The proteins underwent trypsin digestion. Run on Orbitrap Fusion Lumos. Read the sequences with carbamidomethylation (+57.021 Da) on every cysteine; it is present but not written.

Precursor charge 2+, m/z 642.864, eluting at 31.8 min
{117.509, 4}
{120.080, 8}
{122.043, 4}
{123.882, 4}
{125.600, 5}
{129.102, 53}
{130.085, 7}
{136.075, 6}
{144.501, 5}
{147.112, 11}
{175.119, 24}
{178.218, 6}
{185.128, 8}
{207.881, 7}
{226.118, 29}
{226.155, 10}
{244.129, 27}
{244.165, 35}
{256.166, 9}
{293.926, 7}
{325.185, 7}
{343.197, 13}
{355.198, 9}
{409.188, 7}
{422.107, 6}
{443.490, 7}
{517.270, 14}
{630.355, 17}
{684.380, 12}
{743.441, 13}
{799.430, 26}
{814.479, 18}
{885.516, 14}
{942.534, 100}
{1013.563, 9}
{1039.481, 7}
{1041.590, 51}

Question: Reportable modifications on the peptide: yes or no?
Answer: No modification to report.

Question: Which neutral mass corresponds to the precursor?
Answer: 1283.713 Da, where the mass equals 2 times (m/z − 1.00728).

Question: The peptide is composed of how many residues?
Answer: The peptide is 12 residues long.

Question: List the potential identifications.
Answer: DKVGAALIINDR
Reliability: near certain, 99%
Other candidates: none

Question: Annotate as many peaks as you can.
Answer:
  942.534 y9
  226.118 b2-H2O
  244.129 b2
  175.119 y1
  814.479 y7
  630.355 y5
  517.270 y4
  885.516 y8
  743.441 y6
  343.197 b3
  256.166 AAL internal
  185.128 AL internal
  325.185 b3-H2O

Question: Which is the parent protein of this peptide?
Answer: Alkyl hydroperoxide reductase/ Thiol specific antioxidant/ Mal allergen (Fjoh_2011, A5FIC8), residues 187 to 198.

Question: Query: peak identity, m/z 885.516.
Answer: m/z 885.516 is y8: the last 8 residues (AALIINDR), charge 1+.